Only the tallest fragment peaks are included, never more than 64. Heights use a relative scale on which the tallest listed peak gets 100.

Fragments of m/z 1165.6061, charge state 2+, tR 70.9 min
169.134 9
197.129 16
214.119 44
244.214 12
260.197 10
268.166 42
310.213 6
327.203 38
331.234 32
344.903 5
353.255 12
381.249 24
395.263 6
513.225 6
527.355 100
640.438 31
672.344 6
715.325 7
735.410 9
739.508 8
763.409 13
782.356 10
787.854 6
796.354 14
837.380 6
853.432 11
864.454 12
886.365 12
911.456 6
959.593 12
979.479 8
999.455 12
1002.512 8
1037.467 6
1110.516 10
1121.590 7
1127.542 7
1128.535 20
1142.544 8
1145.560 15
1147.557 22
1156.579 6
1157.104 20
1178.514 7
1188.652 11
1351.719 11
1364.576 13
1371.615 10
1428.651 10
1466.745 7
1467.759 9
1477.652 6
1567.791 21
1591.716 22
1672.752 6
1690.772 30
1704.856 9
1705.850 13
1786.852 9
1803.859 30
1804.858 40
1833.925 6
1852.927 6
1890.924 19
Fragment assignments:
ion	m/z
y5	527.36
b2	214.12
int(PVA)	268.17
b16+i	1804.86
b3	327.20
y3	331.23
y6	640.44
b15	1690.77
b16	1803.86
int(LPVA)	381.25
b14	1591.72
y14	1567.79
precursor-NH3^2	1157.10
y17	1890.92
int(PV)	197.13
b14^2	796.35
b7	763.41
y15+i	1705.85
b8	864.45
y9	959.59
y12	1351.72
y11	1188.65
y2	260.20
b12	1371.62
b13	1428.65
int(PV-CO)	169.13
y13+i	1467.76
a7	735.41
b16-NH3	1786.85
y15	1704.86
b9	979.48
b10	1142.54
y7	739.51
y18^2	1002.51
y13	1466.75
int(VLP)	310.21
y16	1833.93
b15-NH3^2	837.38
b15-H2O	1672.75
Plausible peptides:
* VNIIGEHTDYNDGYVLPVAIK (99%)
Theoretical neutral mass: 2329.1954 Da
Intensity explained: 76%
Bonds covered: 16 of 20
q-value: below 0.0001
Protein match: Galactokinase, putative (EHI_094100, C4LYJ7)
Protein positions: 29-49
Taxon: Entamoeba histolytica
Observed mass: 2329.198 Da

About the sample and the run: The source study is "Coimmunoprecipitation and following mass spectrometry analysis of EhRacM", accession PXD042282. organism=Entamoeba histolytica HM-1:IMSS. Recorded for this sample: strain: HM-1:IMSS; material: trophozoites; genotype: HA-EhRacM overexpression; treatment: DSP crosslinking; medium: BIS medium; extract: anti-HA co-immunoprecipitation eluate. The proteins had been digested by trypsin. What were the spectra measured on? Orbitrap Fusion Lumos.